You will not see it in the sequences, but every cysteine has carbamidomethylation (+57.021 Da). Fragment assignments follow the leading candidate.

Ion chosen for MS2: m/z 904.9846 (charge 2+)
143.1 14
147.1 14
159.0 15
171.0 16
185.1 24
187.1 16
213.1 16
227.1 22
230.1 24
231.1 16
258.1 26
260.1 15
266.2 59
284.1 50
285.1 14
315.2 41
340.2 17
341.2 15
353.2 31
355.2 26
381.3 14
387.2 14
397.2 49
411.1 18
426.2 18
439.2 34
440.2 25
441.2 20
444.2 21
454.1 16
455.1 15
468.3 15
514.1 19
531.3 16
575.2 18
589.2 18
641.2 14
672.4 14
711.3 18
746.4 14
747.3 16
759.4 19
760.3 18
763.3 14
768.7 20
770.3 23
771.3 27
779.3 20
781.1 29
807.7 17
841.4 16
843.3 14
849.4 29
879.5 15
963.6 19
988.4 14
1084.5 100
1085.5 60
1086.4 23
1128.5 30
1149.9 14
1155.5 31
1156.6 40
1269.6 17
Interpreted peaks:
m/z 147.1: y(1)
m/z 159.0: imm. W
m/z 230.1: a(2)
m/z 258.1: b(2)
m/z 315.2: y(3)
m/z 355.2: b(3)
m/z 426.2: y(4)-H2O
m/z 444.2: y(4)
m/z 575.2: y(5)
m/z 841.4: y(8)-NH3
m/z 1084.5: y(10)
m/z 1085.5: y(10) iso1
m/z 1155.5: y(11)
Assignment: AWPSVLAPEIVAMEPAK
Estimated probability: 0.98
PTMs: none
Elemental formula: C84H133N19O23S
Theoretical neutral mass: 1807.9542 Da
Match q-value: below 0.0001
Taxon: Trichodesmium erythraeum
Neutral mass: 1807.955 Da
Order not fixed by the main ion series: A1-W2, S4-L6, P8-A12, P15-A16

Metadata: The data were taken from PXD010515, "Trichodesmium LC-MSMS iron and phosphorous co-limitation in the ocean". In terms of species, the sample is from Trichodesmium erythraeum IMS101. Sample conditions: strain: IMS101. Digested with trypsin. The peptides were measured on Orbitrap Fusion. Expect fragment mass errors of up to 0.5 m/z.